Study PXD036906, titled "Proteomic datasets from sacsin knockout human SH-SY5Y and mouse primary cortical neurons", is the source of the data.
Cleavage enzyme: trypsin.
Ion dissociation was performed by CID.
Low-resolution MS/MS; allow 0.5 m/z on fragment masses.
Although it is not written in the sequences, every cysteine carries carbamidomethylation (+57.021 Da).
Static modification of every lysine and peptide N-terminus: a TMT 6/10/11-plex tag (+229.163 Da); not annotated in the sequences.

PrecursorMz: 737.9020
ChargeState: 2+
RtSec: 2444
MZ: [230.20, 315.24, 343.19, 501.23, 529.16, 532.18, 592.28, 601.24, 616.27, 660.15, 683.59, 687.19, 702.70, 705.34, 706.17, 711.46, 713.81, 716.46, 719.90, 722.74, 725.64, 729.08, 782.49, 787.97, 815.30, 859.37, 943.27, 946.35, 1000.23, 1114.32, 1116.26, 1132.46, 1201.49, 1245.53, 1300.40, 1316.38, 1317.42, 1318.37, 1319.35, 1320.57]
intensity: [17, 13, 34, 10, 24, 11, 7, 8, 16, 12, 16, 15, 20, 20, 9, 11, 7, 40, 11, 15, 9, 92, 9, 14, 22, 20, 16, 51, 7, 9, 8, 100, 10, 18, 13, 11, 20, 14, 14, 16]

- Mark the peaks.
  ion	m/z
y5	532.18
y6 +Q	660.15
y8 +AQ	859.37
y9 +S	946.35
y10 +W	1132.46
b1 +L	343.19
b2 +W	529.16
b3 +S	616.27
b4 +A	687.19
b5 +Q	815.30
b6 +Q	943.27
b7 +G	1000.23
b9 +NS	1201.49
b10 +V	1300.40
a1	315.24
a2	501.23
b8 or y10-H2O	1114.32
precursor-H2O++	729.08

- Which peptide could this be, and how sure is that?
  LWSAQQGNSVR
Confidence: 99%

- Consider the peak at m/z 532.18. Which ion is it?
  At m/z 532.18: y5, corresponding to the last 5 residues (GNSVR), charge 1+.

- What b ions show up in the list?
  b1, b2, b3, b4, b5, b6, b7, b9 and b10.